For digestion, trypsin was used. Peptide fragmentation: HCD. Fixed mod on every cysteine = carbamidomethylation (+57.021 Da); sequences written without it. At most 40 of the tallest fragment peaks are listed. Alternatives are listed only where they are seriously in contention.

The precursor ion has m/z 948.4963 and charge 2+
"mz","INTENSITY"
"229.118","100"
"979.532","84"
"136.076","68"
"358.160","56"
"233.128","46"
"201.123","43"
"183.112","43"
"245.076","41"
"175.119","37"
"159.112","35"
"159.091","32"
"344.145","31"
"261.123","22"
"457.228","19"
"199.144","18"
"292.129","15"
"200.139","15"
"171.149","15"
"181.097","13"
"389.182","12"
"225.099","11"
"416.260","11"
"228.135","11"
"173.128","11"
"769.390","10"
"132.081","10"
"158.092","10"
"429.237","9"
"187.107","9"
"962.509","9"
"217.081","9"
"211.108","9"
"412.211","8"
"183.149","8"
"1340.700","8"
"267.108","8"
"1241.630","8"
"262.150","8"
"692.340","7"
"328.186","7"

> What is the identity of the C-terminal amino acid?
R (arginine).

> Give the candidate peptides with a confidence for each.
LDEVVVFDPLSHEQLR
Assignment confidence: 0.99

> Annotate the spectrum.
229.118 b(2), 979.532 y(8), 358.160 b(3), 201.123 a(2), 245.076 internal-DE, 175.119 y(1), 344.145 internal-DEV, 457.228 b(4), 199.144 internal-VV, 171.149 internal-VV-CO, 225.099 internal-SH, 416.260 y(3), 769.390 y(6), 158.092 y(1)-NH3, 429.237 a(4), 962.509 y(8)-NH3, 217.081 internal-DE-CO, 211.108 b(2)-H2O, 1340.700 y(11), 267.108 internal-HE, 1241.630 y(10), 692.340 internal-PLSHEQ, 328.186 internal-EVV

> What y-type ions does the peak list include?
y1, y3, y6, y8, y10 and y11.

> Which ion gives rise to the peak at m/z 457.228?
m/z 457.228 is labelled b(4), which refers to the first 4 residues (LDEV), charge 1+.

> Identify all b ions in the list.
b2, b3 and b4.